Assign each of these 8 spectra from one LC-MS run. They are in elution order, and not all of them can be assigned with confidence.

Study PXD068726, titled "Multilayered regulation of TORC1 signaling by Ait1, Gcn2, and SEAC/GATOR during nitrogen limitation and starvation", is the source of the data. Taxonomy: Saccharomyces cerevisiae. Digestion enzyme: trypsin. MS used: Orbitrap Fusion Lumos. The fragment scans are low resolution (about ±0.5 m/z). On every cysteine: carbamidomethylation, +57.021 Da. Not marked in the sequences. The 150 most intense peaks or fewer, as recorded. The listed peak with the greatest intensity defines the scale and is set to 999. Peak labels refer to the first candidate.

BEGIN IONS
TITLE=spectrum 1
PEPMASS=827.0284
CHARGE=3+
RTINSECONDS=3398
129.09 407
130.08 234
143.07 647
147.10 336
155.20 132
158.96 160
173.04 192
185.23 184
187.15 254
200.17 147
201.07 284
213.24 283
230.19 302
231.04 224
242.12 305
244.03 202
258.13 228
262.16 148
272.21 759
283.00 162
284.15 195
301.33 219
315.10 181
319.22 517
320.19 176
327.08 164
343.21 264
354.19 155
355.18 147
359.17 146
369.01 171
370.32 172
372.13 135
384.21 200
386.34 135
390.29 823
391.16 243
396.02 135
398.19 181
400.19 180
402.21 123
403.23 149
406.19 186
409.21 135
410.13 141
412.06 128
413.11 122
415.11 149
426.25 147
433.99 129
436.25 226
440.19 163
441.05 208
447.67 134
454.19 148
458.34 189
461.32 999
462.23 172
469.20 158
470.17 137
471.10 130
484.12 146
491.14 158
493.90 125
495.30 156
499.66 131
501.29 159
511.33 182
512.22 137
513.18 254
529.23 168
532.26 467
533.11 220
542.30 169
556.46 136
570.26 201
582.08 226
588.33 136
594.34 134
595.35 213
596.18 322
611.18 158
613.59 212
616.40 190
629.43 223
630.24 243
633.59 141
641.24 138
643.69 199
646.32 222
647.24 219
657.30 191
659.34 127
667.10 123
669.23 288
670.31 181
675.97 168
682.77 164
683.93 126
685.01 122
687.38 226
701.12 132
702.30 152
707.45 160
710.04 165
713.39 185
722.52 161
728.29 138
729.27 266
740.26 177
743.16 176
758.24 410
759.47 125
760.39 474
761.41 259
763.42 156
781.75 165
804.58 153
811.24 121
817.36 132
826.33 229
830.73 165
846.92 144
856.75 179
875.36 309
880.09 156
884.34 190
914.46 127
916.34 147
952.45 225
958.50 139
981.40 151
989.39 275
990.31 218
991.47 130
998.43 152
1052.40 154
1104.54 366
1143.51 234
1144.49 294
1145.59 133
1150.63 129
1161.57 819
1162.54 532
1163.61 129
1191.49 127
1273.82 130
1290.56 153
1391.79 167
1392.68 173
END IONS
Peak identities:
m/z 461.32: y5
m/z 390.29: y4
m/z 1161.57: y12
m/z 272.21: b3
m/z 143.07: b2
m/z 1162.54: y12 M+1
m/z 319.22: y3
m/z 760.39: y8
m/z 532.26: y6
m/z 758.24: b9
m/z 129.09: y1-H2O
m/z 1104.54: y11
m/z 147.10: y1
m/z 875.36: y9
m/z 1144.49: y12-NH3
m/z 989.39: y10
m/z 343.21: b4
m/z 761.41: y8 M+1
m/z 391.16: y4 M+1
m/z 630.24: b7
m/z 1143.51: y12-H2O
m/z 687.38: b8 or y14-H2O^2+
m/z 646.32: y7
m/z 533.11: y6 M+1
m/z 990.31: y10 M+1
m/z 595.35: b14^2+
m/z 400.19: b5
m/z 462.23: y5 M+1
m/z 529.23: b6
m/z 1290.56: y13
m/z 262.16: y2
m/z 1145.59: y12-NH3 M+1
Possible peptides: {"AAEAGETGAATSATEGDNN(deam)NNAAAGDK": "weak, 50%", "AAEAGETGAATSATEGDNNNN(deam)AAAGDK": "very weak, 20%", "AAEAGETGAATSATEGDNNN(deam)NAAAGDK": "very weak, 20%"}
Precursor neutral mass: 2478.063 Da

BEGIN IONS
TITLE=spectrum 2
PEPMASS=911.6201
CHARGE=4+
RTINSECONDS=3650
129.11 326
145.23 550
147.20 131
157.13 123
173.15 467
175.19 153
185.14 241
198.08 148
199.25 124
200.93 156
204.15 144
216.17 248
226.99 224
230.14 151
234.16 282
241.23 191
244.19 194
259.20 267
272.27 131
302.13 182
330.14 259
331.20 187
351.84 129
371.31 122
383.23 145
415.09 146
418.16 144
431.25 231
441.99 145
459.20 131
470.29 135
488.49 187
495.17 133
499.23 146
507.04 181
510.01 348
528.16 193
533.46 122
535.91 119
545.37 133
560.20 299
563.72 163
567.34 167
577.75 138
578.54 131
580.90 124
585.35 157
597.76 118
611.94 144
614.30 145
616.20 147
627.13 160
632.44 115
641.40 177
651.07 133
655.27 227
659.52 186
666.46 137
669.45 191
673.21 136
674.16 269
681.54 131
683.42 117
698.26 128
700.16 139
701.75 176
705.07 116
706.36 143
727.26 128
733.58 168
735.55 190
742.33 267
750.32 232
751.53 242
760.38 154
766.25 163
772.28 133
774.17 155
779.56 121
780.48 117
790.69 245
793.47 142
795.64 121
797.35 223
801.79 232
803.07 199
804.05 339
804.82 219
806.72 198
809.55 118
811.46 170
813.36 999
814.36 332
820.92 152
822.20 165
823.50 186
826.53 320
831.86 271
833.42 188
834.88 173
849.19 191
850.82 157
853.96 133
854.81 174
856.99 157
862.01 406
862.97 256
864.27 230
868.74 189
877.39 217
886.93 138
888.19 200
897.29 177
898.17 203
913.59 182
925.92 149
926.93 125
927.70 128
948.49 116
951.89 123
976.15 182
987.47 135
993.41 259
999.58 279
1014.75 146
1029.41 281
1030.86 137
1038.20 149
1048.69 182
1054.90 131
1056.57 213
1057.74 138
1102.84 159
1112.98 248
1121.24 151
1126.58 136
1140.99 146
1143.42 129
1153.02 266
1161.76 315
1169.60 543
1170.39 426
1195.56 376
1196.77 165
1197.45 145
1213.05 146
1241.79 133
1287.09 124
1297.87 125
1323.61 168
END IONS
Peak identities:
m/z 145.23: a2
m/z 1169.60: y21^2+
m/z 173.15: b2
m/z 1195.56: y11
m/z 129.11: y1-H2O
m/z 234.16: y2
m/z 999.58: y18^2+
m/z 742.33: b7-H2O
m/z 993.41: y9
m/z 216.17: y2-H2O or b4^2+
m/z 750.32: y7
m/z 431.25: b4
m/z 864.27: y8
m/z 1056.57: y19^2+
m/z 302.13: b3
m/z 1323.61: y12
m/z 760.38: b7
m/z 1121.24: y20^2+
m/z 1213.05: y22^2+
m/z 147.20: y1
Possible peptides: {"TAEEELSSGGEQSPENEDDNNSKSDENGDDNDSK selected as M+1": "very strong, 98%"}
Formula: C138H212N42O74
Theoretical neutral mass: 3641.4117 Da
Intensity explained: 19%
Precursor neutral mass: 3642.451 Da (M+1 peak)

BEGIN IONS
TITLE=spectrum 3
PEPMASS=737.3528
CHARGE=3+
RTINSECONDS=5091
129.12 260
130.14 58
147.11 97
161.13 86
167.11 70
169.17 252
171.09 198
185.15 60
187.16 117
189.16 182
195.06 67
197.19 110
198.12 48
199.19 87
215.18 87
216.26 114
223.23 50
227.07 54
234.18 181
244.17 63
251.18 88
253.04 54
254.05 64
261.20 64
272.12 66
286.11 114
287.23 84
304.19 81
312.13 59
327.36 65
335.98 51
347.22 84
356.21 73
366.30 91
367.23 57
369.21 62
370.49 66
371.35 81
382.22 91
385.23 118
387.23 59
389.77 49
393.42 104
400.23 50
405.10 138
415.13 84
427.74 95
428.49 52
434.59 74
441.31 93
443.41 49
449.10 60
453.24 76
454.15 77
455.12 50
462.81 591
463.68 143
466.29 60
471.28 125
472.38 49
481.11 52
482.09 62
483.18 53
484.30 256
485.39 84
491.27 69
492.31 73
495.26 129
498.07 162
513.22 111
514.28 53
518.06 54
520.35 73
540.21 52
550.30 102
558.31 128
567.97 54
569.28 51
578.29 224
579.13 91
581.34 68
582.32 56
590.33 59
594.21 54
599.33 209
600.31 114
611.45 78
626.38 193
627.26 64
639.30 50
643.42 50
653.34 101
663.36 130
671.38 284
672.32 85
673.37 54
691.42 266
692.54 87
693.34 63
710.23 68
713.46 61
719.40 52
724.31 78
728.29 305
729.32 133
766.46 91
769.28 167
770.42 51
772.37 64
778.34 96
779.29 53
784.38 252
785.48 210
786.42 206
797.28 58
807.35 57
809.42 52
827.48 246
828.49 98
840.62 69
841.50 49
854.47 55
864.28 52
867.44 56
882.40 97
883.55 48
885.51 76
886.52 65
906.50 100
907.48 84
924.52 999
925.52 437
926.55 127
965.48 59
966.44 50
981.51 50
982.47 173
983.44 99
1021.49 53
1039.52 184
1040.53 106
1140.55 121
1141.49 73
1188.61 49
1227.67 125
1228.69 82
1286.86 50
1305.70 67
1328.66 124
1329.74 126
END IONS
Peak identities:
m/z 924.52: y8
m/z 462.81: y8^2+
m/z 925.52: y8 M+1
m/z 728.29: y6
m/z 671.38: b7-H3PO4
m/z 129.12: y1-H2O
m/z 484.30: y4
m/z 784.38: b8-H3PO4
m/z 827.48: y7
m/z 599.33: y5
m/z 1039.52: y9
m/z 234.18: y2
m/z 769.28: b7
m/z 729.32: y6 M+1
m/z 558.31: b6-H3PO4
m/z 1329.74: y12 M+1
m/z 1227.67: y11
m/z 1328.66: y12
m/z 1140.55: y10
m/z 385.23: b7^2+
m/z 1040.53: y9 M+1
m/z 906.50: y8-H2O
m/z 828.49: y7 M+1
m/z 147.11: y1
m/z 882.40: b8
m/z 672.32: b7-H3PO4 M+1
m/z 485.39: y4 M+1
m/z 347.22: y3
m/z 1228.69: y11 M+1
m/z 885.51: b9-H3PO4
m/z 356.21: b4-H2O
m/z 1141.49: y10 M+1
m/z 581.34: y5-H2O
m/z 466.29: y4-H2O
m/z 965.48: b9-H2O
m/z 809.42: y7-H2O
m/z 770.42: b7 M+1
m/z 643.42: b13-H3PO4^2+
m/z 1188.61: b12-H3PO4
Possible peptides: {"ASKSN(deam)S(ph)LITSTDPVEDHISK": "strong, 90%"}
Formula: C89H149N24O39P
Theoretical neutral mass: 2209.0151 Da
Intensity explained: 41%
Precursor neutral mass: 2209.037 Da

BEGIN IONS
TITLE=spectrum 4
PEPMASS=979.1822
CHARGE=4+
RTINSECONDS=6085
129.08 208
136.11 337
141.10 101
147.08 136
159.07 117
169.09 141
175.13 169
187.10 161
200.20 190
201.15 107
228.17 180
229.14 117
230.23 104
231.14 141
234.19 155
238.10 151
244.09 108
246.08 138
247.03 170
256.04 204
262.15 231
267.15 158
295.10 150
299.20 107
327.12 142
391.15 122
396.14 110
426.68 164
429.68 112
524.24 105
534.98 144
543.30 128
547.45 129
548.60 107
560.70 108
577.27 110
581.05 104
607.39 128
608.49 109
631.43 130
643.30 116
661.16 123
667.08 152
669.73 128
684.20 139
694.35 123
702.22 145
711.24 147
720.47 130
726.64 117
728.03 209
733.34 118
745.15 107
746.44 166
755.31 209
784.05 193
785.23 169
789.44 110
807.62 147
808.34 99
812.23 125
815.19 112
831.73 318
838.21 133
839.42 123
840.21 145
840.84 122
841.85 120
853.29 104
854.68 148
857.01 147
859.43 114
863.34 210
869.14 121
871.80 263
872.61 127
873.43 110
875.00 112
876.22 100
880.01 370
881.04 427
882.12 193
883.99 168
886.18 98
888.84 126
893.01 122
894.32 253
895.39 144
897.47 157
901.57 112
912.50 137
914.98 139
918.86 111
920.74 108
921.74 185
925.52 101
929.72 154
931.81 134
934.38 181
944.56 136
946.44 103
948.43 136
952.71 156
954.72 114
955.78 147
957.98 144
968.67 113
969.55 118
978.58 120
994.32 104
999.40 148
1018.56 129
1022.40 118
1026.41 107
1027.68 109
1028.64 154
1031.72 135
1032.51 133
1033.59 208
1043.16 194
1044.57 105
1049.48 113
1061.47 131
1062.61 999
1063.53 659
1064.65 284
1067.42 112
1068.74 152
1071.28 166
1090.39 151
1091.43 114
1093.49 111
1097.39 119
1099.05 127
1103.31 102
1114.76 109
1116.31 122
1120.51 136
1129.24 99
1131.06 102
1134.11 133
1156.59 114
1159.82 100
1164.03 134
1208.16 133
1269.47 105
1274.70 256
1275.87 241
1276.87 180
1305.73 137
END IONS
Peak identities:
m/z 1062.61: y10
m/z 1063.53: y10 M+1
m/z 1274.70: y12
m/z 1275.87: y12 M+1
m/z 175.13: y1
m/z 187.10: b2
m/z 607.39: y5
m/z 694.35: y6
m/z 391.15: y3
m/z 954.72: precursor-H3PO4^4+
m/z 1131.06: y20^2+
m/z 1159.82: y21^2+
Possible peptides: {"VSSAFNITDENSGESGGKGEIKS(ph)PS(ph)PDPASLSSESER selected as M+1": "very weak, 20%", "VSSAFNITDENSGES(ph)GGKGEIKSPS(ph)PDPASLSSESER selected as M+1": "very weak, 15%", "VSSAFNITDENSGES(ph)GGKGEIKS(ph)PSPDPASLSSESER selected as M+1": "very weak, 10%", "VSSAFNITDENS(ph)GESGGKGEIKSPS(ph)PDPASLSSESER selected as M+1": "very weak, 5%"}
Precursor neutral mass: 3912.700 Da (M+1 peak)

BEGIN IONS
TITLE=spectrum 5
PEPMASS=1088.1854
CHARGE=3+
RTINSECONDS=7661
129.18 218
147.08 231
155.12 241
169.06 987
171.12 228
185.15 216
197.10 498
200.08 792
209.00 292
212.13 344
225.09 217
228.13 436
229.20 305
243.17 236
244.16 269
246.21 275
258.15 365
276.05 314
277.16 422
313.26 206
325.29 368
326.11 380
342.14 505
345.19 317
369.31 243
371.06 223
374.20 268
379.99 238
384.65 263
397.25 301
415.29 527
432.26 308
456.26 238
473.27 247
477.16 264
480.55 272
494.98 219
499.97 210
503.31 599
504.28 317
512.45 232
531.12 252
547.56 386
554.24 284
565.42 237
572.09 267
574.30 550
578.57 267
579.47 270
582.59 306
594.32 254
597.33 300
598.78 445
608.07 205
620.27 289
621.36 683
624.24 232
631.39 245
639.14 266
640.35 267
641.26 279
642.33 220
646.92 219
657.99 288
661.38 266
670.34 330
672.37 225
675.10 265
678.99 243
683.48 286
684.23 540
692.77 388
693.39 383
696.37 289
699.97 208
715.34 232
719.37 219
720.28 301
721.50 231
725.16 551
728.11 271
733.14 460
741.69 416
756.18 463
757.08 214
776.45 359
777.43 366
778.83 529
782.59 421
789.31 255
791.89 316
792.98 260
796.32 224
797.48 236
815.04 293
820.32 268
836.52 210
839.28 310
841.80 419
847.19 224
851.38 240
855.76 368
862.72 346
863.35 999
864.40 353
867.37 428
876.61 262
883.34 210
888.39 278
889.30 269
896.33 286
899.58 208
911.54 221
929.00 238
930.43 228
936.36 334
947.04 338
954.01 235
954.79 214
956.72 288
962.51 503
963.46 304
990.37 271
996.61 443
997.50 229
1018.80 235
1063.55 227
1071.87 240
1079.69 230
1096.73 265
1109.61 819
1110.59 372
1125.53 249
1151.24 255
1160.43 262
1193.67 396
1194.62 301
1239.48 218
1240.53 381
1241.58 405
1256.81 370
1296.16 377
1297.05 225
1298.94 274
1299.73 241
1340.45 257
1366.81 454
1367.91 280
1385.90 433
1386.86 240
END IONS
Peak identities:
m/z 863.35: y9
m/z 1109.61: y11
m/z 503.31: y5
m/z 574.30: y6
m/z 962.51: y10
m/z 1366.81: b26-H3PO4^2+
m/z 228.13: y2-H2O
m/z 277.16: a2
m/z 841.80: y16^2+
m/z 692.77: b13-H3PO4^2+
m/z 1240.53: b11-H3PO4
m/z 1110.59: y11 M+1
m/z 325.29: b6-H3PO4^2+
m/z 776.45: y8
m/z 864.40: y9 M+1
m/z 345.19: y3
m/z 791.89: y15^2+ or b15-H3PO4^2+
m/z 432.26: y4
m/z 963.46: y10 M+1
m/z 246.21: y2
m/z 990.37: b8-NH3
m/z 374.20: b6^2+
m/z 1151.24: b21-H3PO4^2+
m/z 1125.53: b10-H3PO4
m/z 147.08: y1
m/z 672.37: y7-NH3
Possible peptides: {"HS(ph)QSRAFLSEDGSPTPVEFFVSSDAASVVK selected as M+1": "weak, 40%", "HSQSRAFLSEDGS(ph)PTPVEFFVSSDAASVVK selected as M+1": "very weak, 30%", "HSQS(ph)RAFLSEDGSPTPVEFFVSSDAASVVK selected as M+1": "very weak, 25%"}
Precursor neutral mass: 3261.534 Da (M+1 peak)

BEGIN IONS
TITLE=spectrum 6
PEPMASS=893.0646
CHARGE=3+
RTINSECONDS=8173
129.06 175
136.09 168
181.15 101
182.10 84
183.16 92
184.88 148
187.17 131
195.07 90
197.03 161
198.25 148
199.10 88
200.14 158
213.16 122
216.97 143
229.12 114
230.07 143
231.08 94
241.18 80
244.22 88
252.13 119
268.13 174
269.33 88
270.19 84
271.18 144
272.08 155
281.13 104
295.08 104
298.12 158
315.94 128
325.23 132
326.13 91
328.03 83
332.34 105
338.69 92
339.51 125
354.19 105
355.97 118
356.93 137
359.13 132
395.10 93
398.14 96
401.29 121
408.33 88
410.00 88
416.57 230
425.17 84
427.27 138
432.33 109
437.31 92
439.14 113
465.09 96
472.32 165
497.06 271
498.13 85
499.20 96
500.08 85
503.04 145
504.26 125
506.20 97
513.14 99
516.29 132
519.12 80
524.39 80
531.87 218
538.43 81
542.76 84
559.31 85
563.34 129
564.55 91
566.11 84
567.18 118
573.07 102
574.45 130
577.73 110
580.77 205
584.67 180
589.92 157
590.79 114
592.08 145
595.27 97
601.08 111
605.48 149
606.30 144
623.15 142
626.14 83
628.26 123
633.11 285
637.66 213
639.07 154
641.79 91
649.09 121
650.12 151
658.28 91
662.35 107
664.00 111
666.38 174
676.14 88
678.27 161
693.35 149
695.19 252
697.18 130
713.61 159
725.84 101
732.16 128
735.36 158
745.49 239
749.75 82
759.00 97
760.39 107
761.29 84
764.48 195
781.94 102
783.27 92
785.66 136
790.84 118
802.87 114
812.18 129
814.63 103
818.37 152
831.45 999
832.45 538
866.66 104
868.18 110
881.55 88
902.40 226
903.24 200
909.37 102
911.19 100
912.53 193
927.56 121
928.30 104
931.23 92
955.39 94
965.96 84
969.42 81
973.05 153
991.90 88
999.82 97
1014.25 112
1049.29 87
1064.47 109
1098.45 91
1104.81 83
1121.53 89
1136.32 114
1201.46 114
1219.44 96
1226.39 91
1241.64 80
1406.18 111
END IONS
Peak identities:
m/z 831.45: y8
m/z 832.45: y8 M+1
m/z 633.11: y6
m/z 902.40: y9
m/z 295.08: b3-H3PO4
m/z 1049.29: y10
Possible peptides: {"NT(ph)PAESISDLEGMTTFAPTTGGENR selected as M+1": "very weak, 20%", "NTPAESISDLEGMTT(ph)FAPTTGGENR selected as M+1": "very weak, 20%", "NTPAES(ph)ISDLEGMTTFAPTTGGENR selected as M+1": "very weak, 20%", "NTPAESISDLEGMT(ph)TFAPTTGGENR selected as M+1": "very weak, 10%"}
Precursor neutral mass: 2676.172 Da (M+1 peak)

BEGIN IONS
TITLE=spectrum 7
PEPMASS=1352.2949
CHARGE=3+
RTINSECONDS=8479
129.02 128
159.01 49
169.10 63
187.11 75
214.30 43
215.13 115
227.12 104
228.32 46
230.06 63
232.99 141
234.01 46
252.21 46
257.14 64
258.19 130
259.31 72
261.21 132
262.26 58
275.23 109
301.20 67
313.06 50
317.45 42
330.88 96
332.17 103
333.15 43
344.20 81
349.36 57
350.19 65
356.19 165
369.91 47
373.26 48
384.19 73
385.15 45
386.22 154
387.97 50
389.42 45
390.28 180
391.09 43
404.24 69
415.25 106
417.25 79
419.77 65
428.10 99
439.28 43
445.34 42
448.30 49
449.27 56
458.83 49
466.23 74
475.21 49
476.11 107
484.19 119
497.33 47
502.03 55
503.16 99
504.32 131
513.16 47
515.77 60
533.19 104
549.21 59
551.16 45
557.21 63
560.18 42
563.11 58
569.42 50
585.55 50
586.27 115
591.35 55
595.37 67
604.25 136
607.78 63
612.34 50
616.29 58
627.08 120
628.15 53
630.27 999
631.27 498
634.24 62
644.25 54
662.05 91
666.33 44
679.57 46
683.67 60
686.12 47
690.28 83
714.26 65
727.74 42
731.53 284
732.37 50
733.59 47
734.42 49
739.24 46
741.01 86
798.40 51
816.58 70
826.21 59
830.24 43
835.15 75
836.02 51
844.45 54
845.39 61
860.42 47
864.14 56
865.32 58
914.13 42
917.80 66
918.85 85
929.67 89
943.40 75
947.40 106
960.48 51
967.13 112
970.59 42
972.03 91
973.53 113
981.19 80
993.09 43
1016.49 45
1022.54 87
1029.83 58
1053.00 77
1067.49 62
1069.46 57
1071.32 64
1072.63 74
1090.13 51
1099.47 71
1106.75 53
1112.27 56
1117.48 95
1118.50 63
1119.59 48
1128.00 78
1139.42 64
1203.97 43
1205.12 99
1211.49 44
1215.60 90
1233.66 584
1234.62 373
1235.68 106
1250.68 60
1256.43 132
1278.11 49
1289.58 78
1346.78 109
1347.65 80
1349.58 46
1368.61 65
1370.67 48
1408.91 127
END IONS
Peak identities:
m/z 630.27: y5
m/z 1233.66: y10
m/z 631.27: y5 M+1
m/z 1234.62: y10 M+1
m/z 731.53: y6 or y12^2+
m/z 386.22: y3-H2O
m/z 258.19: y2-NH3
m/z 215.13: b2
m/z 973.53: y8
m/z 275.23: y2
m/z 1346.78: y11
m/z 947.40: b9
m/z 533.19: y4
m/z 1117.48: b11-H2O
m/z 1215.60: b12-NH3 or y10-H2O
m/z 690.28: b7
m/z 1347.65: y11 M+1
m/z 404.24: y3
m/z 844.45: y7
m/z 612.34: y5-H2O
m/z 1016.49: b10-H2O
Possible peptides: {"ITSGSEDKESTPATFITGGDAFNS(ph)VDIPYELTPEEQK selected as M+1": "weak, 50%", "ITSGSEDKEST(ph)PATFITGGDAFNSVDIPYELTPEEQK selected as M+1": "very weak, 15%", "ITSGSEDKESTPATFIT(ph)GGDAFNSVDIPYELTPEEQK selected as M+1": "very weak, 10%", "ITSGSEDKESTPAT(ph)FITGGDAFNSVDIPYELTPEEQK selected as M+1": "very weak, 5%"}
Precursor neutral mass: 4053.863 Da (M+1 peak)

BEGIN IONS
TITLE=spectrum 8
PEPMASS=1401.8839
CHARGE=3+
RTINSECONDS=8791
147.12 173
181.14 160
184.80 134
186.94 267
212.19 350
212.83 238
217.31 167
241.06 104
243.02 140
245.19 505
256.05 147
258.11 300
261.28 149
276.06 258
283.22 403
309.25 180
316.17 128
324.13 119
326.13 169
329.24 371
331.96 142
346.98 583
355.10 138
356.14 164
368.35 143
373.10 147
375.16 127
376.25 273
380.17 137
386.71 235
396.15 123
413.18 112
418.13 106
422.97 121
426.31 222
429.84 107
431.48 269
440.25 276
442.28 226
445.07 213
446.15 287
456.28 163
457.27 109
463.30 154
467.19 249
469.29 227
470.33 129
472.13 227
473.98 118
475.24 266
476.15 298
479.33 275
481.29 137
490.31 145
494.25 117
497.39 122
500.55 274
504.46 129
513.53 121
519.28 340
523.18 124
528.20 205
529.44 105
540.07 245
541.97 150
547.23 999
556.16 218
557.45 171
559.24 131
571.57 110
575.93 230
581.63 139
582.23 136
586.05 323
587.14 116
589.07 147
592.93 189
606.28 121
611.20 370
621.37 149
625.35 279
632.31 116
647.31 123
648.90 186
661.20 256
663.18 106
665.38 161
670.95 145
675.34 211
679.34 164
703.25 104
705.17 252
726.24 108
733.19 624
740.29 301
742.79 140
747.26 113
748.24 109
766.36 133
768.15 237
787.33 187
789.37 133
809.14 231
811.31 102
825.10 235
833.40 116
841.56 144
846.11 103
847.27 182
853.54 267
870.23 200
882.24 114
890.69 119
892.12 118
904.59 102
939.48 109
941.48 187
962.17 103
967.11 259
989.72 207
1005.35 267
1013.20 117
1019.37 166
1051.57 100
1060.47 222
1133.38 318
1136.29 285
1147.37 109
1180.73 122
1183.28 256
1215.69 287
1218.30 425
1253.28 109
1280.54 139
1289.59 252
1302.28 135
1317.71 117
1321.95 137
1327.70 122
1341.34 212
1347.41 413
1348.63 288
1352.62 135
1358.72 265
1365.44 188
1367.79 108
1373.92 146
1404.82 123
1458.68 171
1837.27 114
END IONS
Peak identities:
m/z 547.23: y5
m/z 733.19: y7
m/z 346.98: y3
m/z 1347.41: y13-H3PO4
m/z 611.20: y11^2+
m/z 1133.38: y20^2+ or b22-H2O^2+
m/z 476.15: y4
m/z 186.94: b2
m/z 276.06: y2
m/z 445.07: b4-H2O
m/z 147.12: y1
m/z 1280.54: b13
m/z 316.17: b3
Possible peptides: {"ADEFDSFPAASAAAAEEEEDDDVDLFGS(ph)DDEEADAEAEK selected as M+1": "weak, 55%", "ADEFDSFPAAS(ph)AAAAEEEEDDDVDLFGSDDEEADAEAEK selected as M+1": "very weak, 20%", "ADEFDS(ph)FPAASAAAAEEEEDDDVDLFGSDDEEADAEAEK selected as M+1": "very weak, 15%"}
Precursor neutral mass: 4202.630 Da (M+1 peak)